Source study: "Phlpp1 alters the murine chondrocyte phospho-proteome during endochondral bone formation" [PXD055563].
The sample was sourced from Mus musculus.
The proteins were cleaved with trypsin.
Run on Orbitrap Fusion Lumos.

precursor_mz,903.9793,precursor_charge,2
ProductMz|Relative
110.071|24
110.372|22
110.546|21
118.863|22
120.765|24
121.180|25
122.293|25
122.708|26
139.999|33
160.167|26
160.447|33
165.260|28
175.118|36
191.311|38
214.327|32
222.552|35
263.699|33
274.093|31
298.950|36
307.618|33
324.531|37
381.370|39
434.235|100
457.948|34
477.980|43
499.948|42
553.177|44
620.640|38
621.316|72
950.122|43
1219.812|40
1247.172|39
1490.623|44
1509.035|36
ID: (tmtpro)-NSDVLQSPLDSTAR
Estimated confidence: 60%
Runners-up: something else [40%]
Annotation: 434.235 y4; 621.316 b3; 175.118 y1